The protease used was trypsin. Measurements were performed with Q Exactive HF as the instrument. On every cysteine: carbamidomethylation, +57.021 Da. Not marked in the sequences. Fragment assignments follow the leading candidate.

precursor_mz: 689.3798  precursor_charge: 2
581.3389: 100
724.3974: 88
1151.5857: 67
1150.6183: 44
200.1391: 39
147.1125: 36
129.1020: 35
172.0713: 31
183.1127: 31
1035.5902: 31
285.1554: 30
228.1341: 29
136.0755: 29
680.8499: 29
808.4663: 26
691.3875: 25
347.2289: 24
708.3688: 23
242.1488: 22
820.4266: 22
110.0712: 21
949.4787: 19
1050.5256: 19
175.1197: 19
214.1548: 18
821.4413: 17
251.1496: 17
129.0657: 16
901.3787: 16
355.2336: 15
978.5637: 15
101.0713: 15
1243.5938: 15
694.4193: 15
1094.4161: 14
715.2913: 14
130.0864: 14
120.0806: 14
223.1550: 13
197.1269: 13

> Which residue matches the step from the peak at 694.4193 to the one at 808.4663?
The difference is 114.0470, which corresponds to asparagine (N), residue mass 114.0429.

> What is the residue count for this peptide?
Residue count: 14.

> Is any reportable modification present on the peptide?
The answer is no.

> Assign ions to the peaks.
101.0713 a_2
110.0712 H immonium
129.0657 b_2
129.1020 y_1-H2O
130.0864 y_1-NH3
147.1125 y_1
200.1391 a_3
228.1341 b_3
285.1554 GLN internal
347.2289 y_3
581.3389 y_5
694.4193 y_6
808.4663 y_7
978.5637 y_9
1035.5902 y_10
1150.6183 y_11

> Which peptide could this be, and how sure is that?
GAVDGGLNIPHSLK
Confidence: firm

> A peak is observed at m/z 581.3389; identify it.
At m/z 581.3389: y_5, corresponding to the last 5 residues (PHSLK), charge 1+.

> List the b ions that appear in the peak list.
b2 and b3.

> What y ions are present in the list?
y1, y3, y5, y6, y7, y9, y10 and y11.